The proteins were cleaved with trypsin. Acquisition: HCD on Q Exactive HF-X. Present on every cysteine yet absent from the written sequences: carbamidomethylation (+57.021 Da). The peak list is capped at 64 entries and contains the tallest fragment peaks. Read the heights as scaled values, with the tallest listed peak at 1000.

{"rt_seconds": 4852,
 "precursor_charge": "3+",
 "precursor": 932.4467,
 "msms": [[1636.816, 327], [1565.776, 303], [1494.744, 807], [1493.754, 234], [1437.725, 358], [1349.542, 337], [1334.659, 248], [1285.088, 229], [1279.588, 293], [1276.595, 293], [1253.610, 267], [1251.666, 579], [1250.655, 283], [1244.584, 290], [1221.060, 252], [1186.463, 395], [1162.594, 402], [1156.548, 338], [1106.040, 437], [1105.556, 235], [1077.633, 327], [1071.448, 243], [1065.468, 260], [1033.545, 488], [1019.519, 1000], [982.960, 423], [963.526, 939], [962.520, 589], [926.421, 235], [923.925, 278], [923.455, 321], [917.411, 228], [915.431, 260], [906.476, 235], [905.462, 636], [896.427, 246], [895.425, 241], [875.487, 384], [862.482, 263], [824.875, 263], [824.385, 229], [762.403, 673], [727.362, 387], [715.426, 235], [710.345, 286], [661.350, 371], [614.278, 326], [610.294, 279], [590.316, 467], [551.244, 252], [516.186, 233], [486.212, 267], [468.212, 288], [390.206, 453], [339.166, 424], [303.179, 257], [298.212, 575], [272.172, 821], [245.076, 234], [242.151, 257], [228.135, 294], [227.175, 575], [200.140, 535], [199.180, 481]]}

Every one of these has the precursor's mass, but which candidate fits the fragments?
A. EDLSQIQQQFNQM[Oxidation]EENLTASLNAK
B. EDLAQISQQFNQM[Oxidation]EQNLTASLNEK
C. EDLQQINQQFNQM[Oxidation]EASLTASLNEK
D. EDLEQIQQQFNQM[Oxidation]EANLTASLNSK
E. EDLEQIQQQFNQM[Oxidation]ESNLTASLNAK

Best fit: C
Count of matched b and y ions: 1 for A, 5 for B, 12 for C, 1 for D and 1 for E.

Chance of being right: 0.99
Peak annotations:
  245.076 b2
  468.212 b4-18
  486.212 b4
  590.316 y5
  614.278 b5
  661.350 y6
  710.345 b6-17
  727.362 b6
  762.403 y7
  824.385 b7-17
  875.487 y8
  962.520 y9
  1033.545 y10
  1162.594 y11
  1244.584 b10